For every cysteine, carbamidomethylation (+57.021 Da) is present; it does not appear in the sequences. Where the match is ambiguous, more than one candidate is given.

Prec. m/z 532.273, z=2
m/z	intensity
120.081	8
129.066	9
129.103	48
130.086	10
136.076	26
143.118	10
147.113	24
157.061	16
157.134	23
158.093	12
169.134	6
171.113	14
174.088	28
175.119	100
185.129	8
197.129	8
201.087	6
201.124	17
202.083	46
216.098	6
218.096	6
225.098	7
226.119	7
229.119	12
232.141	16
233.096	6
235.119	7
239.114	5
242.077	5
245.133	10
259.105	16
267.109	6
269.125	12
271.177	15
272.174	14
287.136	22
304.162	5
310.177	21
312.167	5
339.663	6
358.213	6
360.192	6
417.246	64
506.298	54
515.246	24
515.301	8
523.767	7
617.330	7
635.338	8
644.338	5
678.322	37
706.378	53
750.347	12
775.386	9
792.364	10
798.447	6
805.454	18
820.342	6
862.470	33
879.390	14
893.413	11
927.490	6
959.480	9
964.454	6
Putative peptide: NSGVAEPVYK
Estimated probability: 99%
Alternatives: n/a
Molecular formula: C47H74N12O16
Calculated mass: 1062.5346 Da
Matched intensity: 39%
Bonds covered: 7 of 9
Source protein: Meiosis regulator and mRNA stability factor 1 (MARF1, Q9Y4F3)
Position in protein: 691-700
Residues whose order the peaks leave open: N1-S2, P7-V8
Assignments: 506.298 y4; 706.378 y6; 129.103 y1-18; 202.083 b2; 862.470 y8; 174.088 a2; 136.076 imm Y; 147.113 y1; 310.177 y2; 805.454 y7; 259.105 b3; 130.086 y1-17; 635.338 y5; 617.330 y5-18; 523.767 precursor-17^2; 360.192 int PVY; 242.077 b3-17

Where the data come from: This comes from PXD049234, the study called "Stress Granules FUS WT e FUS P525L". The sample originates from Homo sapiens. The protease used was trypsin. Recorded with HCD fragmentation (instrument: Orbitrap Exploris 480).